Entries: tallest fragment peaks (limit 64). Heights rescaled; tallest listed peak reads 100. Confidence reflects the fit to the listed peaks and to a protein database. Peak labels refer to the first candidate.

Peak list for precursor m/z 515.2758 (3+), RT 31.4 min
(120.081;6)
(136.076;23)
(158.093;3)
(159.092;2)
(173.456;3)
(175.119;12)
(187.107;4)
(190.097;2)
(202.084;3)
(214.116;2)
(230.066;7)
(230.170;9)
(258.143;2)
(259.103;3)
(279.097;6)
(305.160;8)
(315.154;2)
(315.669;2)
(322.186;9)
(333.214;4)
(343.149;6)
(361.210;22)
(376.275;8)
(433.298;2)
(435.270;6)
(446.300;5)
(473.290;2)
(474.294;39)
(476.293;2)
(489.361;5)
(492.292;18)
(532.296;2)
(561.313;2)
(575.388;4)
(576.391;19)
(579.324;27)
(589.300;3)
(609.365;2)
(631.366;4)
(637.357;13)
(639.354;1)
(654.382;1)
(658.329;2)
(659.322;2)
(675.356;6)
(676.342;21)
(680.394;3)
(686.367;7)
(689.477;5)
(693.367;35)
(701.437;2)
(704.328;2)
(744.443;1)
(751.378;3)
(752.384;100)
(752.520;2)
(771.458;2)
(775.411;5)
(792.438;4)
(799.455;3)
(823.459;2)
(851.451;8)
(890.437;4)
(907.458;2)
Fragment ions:
ion	m/z
y1	175.119
y2	322.186
y3	435.270
y4	492.292
y5	579.324
y6	693.367
y7	792.438
y8	907.458
b1	361.210
b2	474.294
b3	637.357
b4	752.384
b5	851.451
y1-NH3	158.093
y2-NH3	305.160
y5-H2O	561.313
y6-H2O	675.356
y6-NH3	676.342
y7-NH3	775.411
y8-NH3	890.437
a1	333.214
a2	446.300
a3	609.365
a5	823.459
internal NS	202.084
internal VN	214.116
internal SGL	258.143
internal NSG	259.103
internal YD	279.097
F immonium	120.081
Y immonium	136.076
whole tag	230.170
Peptide call: (tmt)-MIYDVNSGLFR, probability 0.99
PTMs: a TMT 6/10/11-plex tag on the N-terminus; Chemical formula: C67[13C]4H111N16[15N]O19S; Theoretical neutral mass: 1542.8067 Da; Intensity explained: 78%; Bond coverage: 10 of 10; Protein match: Wound-induced basic protein (At3g07230, A0A654F4Y0); Location: 1-11

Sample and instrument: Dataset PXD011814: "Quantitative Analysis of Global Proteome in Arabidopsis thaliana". The analysed material came from Arabidopsis thaliana. Quantitative proteomics of Arabidopsis thaliana seedlings comparing the gr1 mutant with wild type. Samples were TMT 6-plex labelled, pooled and fractionated by high pH reverse-phase HPLC, so each run is one fraction of the mixed sample. Conditions of this sample: material: seedling. Peptides were produced with trypsin as the protease. Fragment spectra were generated by HCD and measured on Q Exactive.